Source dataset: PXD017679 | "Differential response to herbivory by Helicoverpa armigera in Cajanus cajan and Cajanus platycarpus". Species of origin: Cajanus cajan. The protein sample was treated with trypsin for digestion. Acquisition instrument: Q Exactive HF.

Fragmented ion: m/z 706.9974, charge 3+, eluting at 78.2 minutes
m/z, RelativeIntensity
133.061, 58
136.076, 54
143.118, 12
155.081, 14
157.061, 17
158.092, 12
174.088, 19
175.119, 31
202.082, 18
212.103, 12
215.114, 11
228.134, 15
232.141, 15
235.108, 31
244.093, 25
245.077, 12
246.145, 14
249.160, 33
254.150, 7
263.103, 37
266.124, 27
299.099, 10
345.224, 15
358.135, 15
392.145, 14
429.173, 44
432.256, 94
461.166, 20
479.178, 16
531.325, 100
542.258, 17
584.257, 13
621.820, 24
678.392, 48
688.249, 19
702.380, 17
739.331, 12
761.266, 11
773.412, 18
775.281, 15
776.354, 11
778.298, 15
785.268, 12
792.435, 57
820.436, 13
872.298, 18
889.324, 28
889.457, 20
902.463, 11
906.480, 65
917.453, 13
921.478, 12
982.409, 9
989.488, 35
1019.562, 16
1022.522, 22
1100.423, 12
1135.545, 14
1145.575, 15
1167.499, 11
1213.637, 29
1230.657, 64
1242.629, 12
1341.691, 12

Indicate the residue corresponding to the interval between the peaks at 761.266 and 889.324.
Taking the difference yields 128.058, in agreement with glutamine (Q), residue mass 128.059.

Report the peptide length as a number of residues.
Its length is 18 residues.

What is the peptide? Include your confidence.
NSDC(cam)FHQPNLNNFVSLGR, 99%

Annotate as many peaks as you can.
| m/z | ion |
|---|---|
| 158.092 | y(1)-NH3+ |
| 174.088 | a(2)+ |
| 175.119 | y(1)+ |
| 202.082 | b(2)+ |
| 212.103 | internal PN |
| 215.114 | y(2)-NH3+ |
| 228.134 | internal NL |
| 232.141 | y(2)+ |
| 266.124 | internal HQ |
| 299.099 | b(3)-H2O+ |
| 345.224 | y(3)+ |
| 432.256 | y(4)+ |
| 531.325 | y(5)+ |
| 678.392 | y(6)+ |
| 761.266 | b(6)+ |
| 792.435 | y(7)+ |
| 872.298 | b(7)-NH3+ |
| 889.324 | b(7)+ |
| 889.457 | y(8)-NH3+ |
| 906.480 | y(8)+ |
| 1019.562 | y(9)+ |
| 1100.423 | b(9)+ |
| 1213.637 | y(11)-NH3+ |
| 1230.657 | y(11)+ |
| 1341.691 | y(12)-NH3+ |